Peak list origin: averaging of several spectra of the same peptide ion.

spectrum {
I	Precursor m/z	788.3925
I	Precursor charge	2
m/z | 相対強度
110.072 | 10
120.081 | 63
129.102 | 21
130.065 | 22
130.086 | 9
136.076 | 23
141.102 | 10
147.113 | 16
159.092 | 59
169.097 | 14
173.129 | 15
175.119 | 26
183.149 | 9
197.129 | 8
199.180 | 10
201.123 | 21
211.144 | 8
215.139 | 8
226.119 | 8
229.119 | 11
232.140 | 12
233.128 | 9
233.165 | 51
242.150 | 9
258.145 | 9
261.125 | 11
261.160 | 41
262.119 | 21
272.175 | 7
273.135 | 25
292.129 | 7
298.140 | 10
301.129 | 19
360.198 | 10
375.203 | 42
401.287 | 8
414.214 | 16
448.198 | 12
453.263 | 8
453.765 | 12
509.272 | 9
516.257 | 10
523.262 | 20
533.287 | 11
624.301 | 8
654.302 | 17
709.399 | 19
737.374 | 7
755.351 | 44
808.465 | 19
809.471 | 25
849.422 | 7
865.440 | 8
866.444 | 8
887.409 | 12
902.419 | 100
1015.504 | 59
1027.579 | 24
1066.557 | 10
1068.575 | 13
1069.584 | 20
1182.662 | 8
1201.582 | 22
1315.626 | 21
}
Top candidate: IFNWLFTMYQGR
Assignment confidence: near certain
PTMs: none
Chemical formula: C76H106N18O17S
Backbone bonds with an ion: 10 of 11
From protein: Cytochrome bo(3) ubiquinol oxidase subunit 1 (cyoB, P0ABI8)
Residues: 363-374
Organism: Escherichia coli
Order not shown by the fragments: I1-F2
Matched peaks:
imm. F: 120.081
imm. Y: 136.076
imm. W: 159.092
y1+: 175.119
y2+: 232.140
a2+: 233.165
b2+: 261.160
internal FN: 262.119
internal NW-CO: 273.135
internal YQ: 292.129
internal NW: 301.129
y3+: 360.198
b3+: 375.203
internal NWL: 414.214
internal FNW: 448.198
y4+: 523.262
y5+: 654.302
y6+: 755.351
y7+: 902.419
y8+: 1015.504
y9+: 1201.582
y10+: 1315.626

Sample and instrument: Biological source: Escherichia coli. Precursors were fragmented using HCD.